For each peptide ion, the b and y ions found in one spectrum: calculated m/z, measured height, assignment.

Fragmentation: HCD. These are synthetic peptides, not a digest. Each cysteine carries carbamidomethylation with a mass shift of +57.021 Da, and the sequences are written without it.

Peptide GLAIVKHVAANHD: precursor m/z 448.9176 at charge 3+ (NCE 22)
587.820 , 100.0 (y11++)
552.301 , 28.0 (y10++)
495.759 , 20.0 (y9++)
171.113 , 19.0 (b2)
527.221 , 13.0 (y5)
242.150 , 9.0 (b3)
446.225 , 6.0 (y8++)
409.766 , 5.0 (b8++)
456.184 , 4.0 (y4)
626.289 , 4.0 (y6)
763.348 , 4.0 (y7)
313.648 , 3.0 (y6++)
360.232 , 3.0 (b7++)
382.178 , 3.0 (y7++)
719.456 , 3.0 (b7)
134.045 , 2.0 (y1)
271.104 , 2.0 (y2)
355.234 , 2.0 (b4)
445.285 , 2.0 (b9++)
606.354 , 2.0 (b12++)
891.443 , 1.0 (y8)

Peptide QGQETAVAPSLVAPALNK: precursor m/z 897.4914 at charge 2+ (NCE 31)
542.330 , 100.0 (y5)
1009.604 , 93.0 (y10)
1080.641 , 80.0 (y11)
613.367 , 44.0 (y6)
1179.710 , 27.0 (y12)
314.146 , 21.0 (b3)
1250.747 , 17.0 (y13)
1351.794 , 15.0 (y14)
712.435 , 14.0 (y7)
261.156 , 11.0 (y2)
785.379 , 11.0 (b8)
186.087 , 10.0 (b2)
714.342 , 10.0 (b7)
443.188 , 9.0 (b4)
374.240 , 8.0 (y3)
615.273 , 7.0 (b6)
912.551 , 6.0 (y9)
1480.837 , 5.0 (y15)
147.113 , 4.0 (y1)

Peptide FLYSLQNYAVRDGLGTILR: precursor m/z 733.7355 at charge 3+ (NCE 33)
970.023 , 100.0 (y17++)
888.492 , 64.3 (y16++)
788.434 , 31.6 (y14++)
261.160 , 23.5 (b2)
844.976 , 21.4 (y15++)
724.404 , 18.4 (y13++)
729.462 , 11.2 (y7)
1026.565 , 8.2 (y18++)
175.119 , 7.1 (y1)
667.383 , 6.1 (y12++)
585.851 , 5.1 (y11++)
500.799 , 3.1 (y9++)
559.356 , 3.1 (y5)
424.223 , 2.0 (b3)
550.333 , 2.0 (y10++)
844.489 , 2.0 (y8)
752.398 , 1.0 (b6)

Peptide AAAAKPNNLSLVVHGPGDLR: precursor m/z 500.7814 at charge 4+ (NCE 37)
288.203 , 100.0 (y2)
614.326 , 61.0 (y6)
751.385 , 44.0 (y7)
143.081 , 41.0 (b2)
850.453 , 25.0 (y8)
376.196 , 23.0 (y7++)
557.304 , 18.0 (y5)
175.119 , 13.0 (y1)
738.389 , 11.0 (b8)
949.521 , 11.0 (y9)
1149.637 , 11.0 (y11)
794.434 , 9.0 (y15++)
214.119 , 7.0 (b3)
575.322 , 7.0 (y11++)
1150.658 , 7.0 (b12)
1062.605 , 5.0 (y10)
425.730 , 4.0 (y8++)
475.264 , 4.0 (y9++)
575.833 , 4.0 (b12++)
285.156 , 3.0 (b4)
531.806 , 3.0 (y10++)
1262.722 , 3.0 (y12)
279.156 , 2.0 (y5++)
529.958 , 2.0 (y15+++)
624.346 , 2.0 (b7)
631.864 , 2.0 (y12++)
688.886 , 2.0 (y13++)
745.907 , 2.0 (y14++)
1376.765 , 2.0 (y13)
403.230 , 1.0 (y3)
460.251 , 1.0 (y4)
572.657 , 1.0 (y16+++)

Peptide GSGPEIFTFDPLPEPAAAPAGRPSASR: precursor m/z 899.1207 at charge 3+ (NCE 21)
822.944 , 100.0 (y17++)
1078.050 , 85.7 (y21++)
1004.516 , 57.1 (y20++)
880.458 , 42.9 (y18++)
953.992 , 42.9 (y19++)
541.262 , 28.6 (b6)
1051.473 , 21.4 (b10)
604.828 , 14.3 (y13++)
688.330 , 14.3 (b7)
717.876 , 14.3 (y15++)
1134.592 , 14.3 (y22++)
789.378 , 7.1 (b8)
936.446 , 7.1 (b9)

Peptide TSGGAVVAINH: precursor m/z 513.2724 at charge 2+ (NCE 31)
553.309 , 100.0 (y5)
837.458 , 73.0 (y9)
454.241 , 72.0 (y4)
270.120 , 71.0 (y2)
189.087 , 66.0 (b2)
652.378 , 55.0 (y6)
156.077 , 48.0 (y1)
383.204 , 31.0 (y3)
374.167 , 25.0 (b5)
780.436 , 19.0 (y8)
473.235 , 17.0 (b6)
723.415 , 13.0 (y7)
303.130 , 12.0 (b4)
924.490 , 11.0 (y10)
246.108 , 4.0 (b3)
572.304 , 3.0 (b7)
643.341 , 3.0 (b8)
326.692 , 2.0 (y6++)
277.158 , 1.0 (y5++)
462.749 , 1.0 (y10++)

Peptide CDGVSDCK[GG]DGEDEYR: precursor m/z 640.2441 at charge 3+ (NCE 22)
744.289 , 100.0 (y11++)
822.334 , 69.0 (y13++)
883.343 , 32.0 (y7)
768.316 , 30.0 (y6)
643.259 , 26.0 (y9++)
276.065 , 25.0 (b2)
432.155 , 23.0 (b4)
333.086 , 19.0 (b3)
582.252 , 17.0 (y4)
879.847 , 17.0 (y14++)
576.208 , 16.0 (b9++)
700.773 , 16.0 (y10++)
793.823 , 13.0 (y12++)
338.182 , 10.0 (y2)
563.244 , 9.0 (y8++)
519.187 , 7.0 (b5)
711.294 , 7.0 (y5)
467.225 , 6.0 (y3)
518.695 , 6.0 (b8++)
669.240 , 5.0 (b11++)
175.119 , 4.0 (y1)
791.275 , 4.0 (b13++)
1125.481 , 4.0 (y8)
726.754 , 3.0 (b12++)
442.175 , 1.0 (y7++)

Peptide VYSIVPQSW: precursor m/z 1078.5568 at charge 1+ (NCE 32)
517.241 , 100.0 (y4)
350.171 , 20.0 (b3)
463.255 , 17.0 (b4)
263.139 , 11.0 (b2)
616.309 , 9.0 (y5)
292.129 , 6.0 (y2)
420.188 , 6.0 (y3)
205.097 , 5.0 (y1)
562.324 , 2.0 (b5)

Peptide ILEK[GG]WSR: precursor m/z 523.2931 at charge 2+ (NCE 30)
819.411 , 100.0 (y5)
932.495 , 37.0 (y6)
690.368 , 29.0 (y4)
466.751 , 26.0 (y6++)
227.175 , 23.0 (b2)
448.230 , 19.0 (y3)
262.151 , 10.0 (y2)
410.209 , 7.0 (y5++)
175.119 , 6.0 (y1)
356.218 , 3.0 (b3)
345.688 , 2.0 (y4++)
598.356 , 2.0 (b4)
784.435 , 1.0 (b5)

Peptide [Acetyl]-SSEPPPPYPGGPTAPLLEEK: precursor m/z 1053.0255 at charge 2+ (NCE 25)
880.467 , 100.0 (y17++)
1208.652 , 11.0 (y12)
728.419 , 9.0 (y6)
783.414 , 9.0 (y15++)
831.940 , 9.0 (y16++)
276.155 , 3.0 (y2)
346.124 , 3.0 (b3)
405.198 , 3.0 (y3)
443.177 , 2.0 (b4)
540.230 , 2.0 (b5)
1565.821 , 2.0 (y15)
1662.874 , 2.0 (y16)
518.282 , 1.0 (y4)
897.399 , 1.0 (b8)
997.556 , 1.0 (y9)
1468.768 , 1.0 (y14)

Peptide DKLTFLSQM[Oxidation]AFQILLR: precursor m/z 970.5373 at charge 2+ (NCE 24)
1222.661 , 100.0 (y10)
718.413 , 60.0 (b6)
1335.745 , 55.0 (y11)
1583.861 , 50.0 (y13)
401.287 , 40.0 (y3)
1482.814 , 37.0 (y12)
605.329 , 33.0 (b5)
913.024 , 32.0 (y15++)
860.535 , 31.0 (y7)
1007.571 , 31.0 (y8)
805.445 , 29.0 (b7)
175.119 , 28.0 (y1)
1135.629 , 27.0 (y9)
848.976 , 26.0 (y14++)
458.261 , 24.0 (b4)
357.213 , 22.0 (b3)
514.371 , 20.0 (y4)
642.430 , 20.0 (y5)
1539.788 , 20.0 (b13)
933.504 , 18.0 (b8)
1151.577 , 18.0 (b10)
288.203 , 16.0 (y2)
789.498 , 13.0 (y6)
792.434 , 12.0 (y13++)
1426.703 , 12.0 (b12)
244.129 , 11.0 (b2)
1298.645 , 10.0 (b11)

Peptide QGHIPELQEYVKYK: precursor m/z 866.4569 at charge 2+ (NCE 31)
1296.683 , 100.0 (y10)
323.146 , 73.0 (b3)
436.230 , 33.0 (b4)
310.176 , 13.0 (y2)
438.271 , 10.0 (y3)
1409.767 , 7.0 (y11)
700.403 , 6.0 (y5)
147.113 , 5.0 (y1)
1294.643 , 5.0 (b11)
648.845 , 4.0 (y10++)
773.917 , 4.0 (y12++)
829.445 , 4.0 (y6)
1070.588 , 4.0 (y8)
537.340 , 3.0 (y4)
598.291 , 3.0 (b10++)
957.504 , 3.0 (y7)
1032.511 , 3.0 (b9)
1199.631 , 3.0 (y9)
903.468 , 2.0 (b8)

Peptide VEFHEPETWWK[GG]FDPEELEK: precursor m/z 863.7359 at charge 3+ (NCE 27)
1006.473 , 100.0 (y8)
744.377 , 89.0 (y6)
642.288 , 46.0 (b5)
859.404 , 46.0 (y7)
1155.510 , 37.0 (b9)
1248.611 , 34.0 (y9)
717.849 , 33.0 (y10++)
624.809 , 26.0 (y9++)
1341.590 , 21.0 (b10)
969.431 , 19.0 (b8)
792.367 , 16.0 (b11++)
974.460 , 13.0 (y14++)
229.118 , 12.0 (b2)
1434.690 , 12.0 (y10)
868.384 , 10.0 (b7)
923.415 , 10.0 (b13++)
147.113 , 9.0 (y1)
389.239 , 9.0 (y3)
513.246 , 9.0 (b4)
518.282 , 9.0 (y4)
810.888 , 7.0 (y11++)
276.155 , 6.0 (y2)
1107.510 , 6.0 (y16++)
1100.984 , 5.0 (b16++)
861.412 , 4.0 (y12++)
1038.981 , 4.0 (y15++)
1181.045 , 4.0 (y17++)
865.902 , 3.0 (b12++)
1157.526 , 3.0 (b17++)
376.187 , 2.0 (b3)
578.259 , 2.0 (b9++)